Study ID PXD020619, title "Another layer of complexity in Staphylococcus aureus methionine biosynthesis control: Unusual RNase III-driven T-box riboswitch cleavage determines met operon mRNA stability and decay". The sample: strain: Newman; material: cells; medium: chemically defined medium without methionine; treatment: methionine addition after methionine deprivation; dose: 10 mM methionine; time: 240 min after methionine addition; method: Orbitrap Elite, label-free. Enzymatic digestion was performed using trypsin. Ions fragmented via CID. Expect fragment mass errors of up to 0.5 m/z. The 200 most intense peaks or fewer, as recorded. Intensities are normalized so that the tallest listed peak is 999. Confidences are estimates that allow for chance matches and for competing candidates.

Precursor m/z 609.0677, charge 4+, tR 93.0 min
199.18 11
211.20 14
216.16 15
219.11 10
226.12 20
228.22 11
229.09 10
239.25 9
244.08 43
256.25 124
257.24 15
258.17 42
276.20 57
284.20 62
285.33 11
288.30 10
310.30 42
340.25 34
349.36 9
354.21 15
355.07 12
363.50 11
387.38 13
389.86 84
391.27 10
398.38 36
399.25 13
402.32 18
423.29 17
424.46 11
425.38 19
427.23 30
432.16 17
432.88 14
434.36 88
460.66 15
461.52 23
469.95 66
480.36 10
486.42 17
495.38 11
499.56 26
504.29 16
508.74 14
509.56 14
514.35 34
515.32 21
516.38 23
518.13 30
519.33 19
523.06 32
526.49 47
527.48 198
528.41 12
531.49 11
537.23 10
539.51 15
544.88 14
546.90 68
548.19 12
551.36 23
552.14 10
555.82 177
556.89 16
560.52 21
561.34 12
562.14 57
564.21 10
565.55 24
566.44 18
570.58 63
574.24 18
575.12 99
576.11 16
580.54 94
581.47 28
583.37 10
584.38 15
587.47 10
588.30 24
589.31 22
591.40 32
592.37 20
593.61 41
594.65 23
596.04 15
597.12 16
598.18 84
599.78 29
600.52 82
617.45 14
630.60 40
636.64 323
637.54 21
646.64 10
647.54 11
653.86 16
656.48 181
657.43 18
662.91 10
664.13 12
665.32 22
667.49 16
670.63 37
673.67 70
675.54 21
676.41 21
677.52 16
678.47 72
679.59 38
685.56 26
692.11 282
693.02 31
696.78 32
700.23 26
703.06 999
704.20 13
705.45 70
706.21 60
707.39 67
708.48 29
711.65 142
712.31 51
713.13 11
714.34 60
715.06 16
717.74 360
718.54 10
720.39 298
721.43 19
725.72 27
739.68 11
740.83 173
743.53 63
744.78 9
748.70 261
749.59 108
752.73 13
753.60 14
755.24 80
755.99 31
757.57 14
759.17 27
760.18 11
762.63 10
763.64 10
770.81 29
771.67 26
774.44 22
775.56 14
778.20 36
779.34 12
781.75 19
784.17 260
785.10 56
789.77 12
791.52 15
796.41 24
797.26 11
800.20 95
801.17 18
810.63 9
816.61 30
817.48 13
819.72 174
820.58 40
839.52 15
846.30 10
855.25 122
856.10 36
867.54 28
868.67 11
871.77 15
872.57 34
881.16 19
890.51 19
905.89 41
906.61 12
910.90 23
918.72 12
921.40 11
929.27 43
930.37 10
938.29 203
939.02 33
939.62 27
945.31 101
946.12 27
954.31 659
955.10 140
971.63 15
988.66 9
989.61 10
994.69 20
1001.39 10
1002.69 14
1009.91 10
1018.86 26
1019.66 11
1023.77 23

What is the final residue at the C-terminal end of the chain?
K (lysine).

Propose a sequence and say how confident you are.
[Carbamidomethyl]-IINEPTAAALAYGLDKTDKDEK (85%) or another sequence or form (15%)

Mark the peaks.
{"954.31": "y18^2", "717.74": "y20^3", "636.64": "y18^3", "720.39": "b20^3", "692.11": "y12^2", "748.70": "y13^2", "784.17": "y14^2", "938.29": "b9", "527.48": "b4", "656.48": "y11^2", "819.72": "y15^2", "256.25": "a2", "855.25": "y16^2", "575.12": "y10^2", "434.36": "b8^2", "755.24": "y21^3", "284.20": "b2", "276.20": "y2", "398.38": "b3", "867.54": "b8", "796.41": "b7", "399.25": "b3 13C", "528.41": "b4 13C", "868.67": "b8 13C", "797.26": "b7 13C"}

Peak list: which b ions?
b2, b3, b4, b7, b8, b9 and b20.

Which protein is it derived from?
Chaperone protein DnaK (dnaK, A6QHC3), residues 142 to 163.

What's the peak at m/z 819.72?
The signal at m/z 819.72 corresponds to y15^2, namely the last 15 residues (AALAYGLDKTDKDEK), charge 2+.

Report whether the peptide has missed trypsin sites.
The peptide has 2, after K16 and K19.